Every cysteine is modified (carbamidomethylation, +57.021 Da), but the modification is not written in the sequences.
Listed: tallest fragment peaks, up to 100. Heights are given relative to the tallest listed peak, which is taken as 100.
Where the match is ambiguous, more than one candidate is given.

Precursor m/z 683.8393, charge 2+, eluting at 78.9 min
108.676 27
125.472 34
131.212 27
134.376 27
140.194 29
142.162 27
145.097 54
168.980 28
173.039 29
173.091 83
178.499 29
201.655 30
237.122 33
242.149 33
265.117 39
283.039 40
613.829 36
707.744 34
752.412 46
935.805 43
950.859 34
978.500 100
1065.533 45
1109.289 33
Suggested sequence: TAESPEAMVYLR
Est. probability: 0.90
Chemical formula: C59H95N15O20S; Mass error: +3.1 ppm; Intensity explained: 35%; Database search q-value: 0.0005; Measured neutral mass: 1365.664 Da; Residues the ladder does not order: T1-A2, P5-E6, A7-R12
Fragment matches:
ion	m/z
a2	145.097
b2	173.091
y6	752.412
y8	978.500
y9	1065.533

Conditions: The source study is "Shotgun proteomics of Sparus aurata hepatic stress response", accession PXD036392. Organism: Sparus aurata. Experimental condition: material: liver; trial: overcrowding; time: 54 days. enzyme=trypsin. The mass spectrometer used for acquisition was Q Exactive.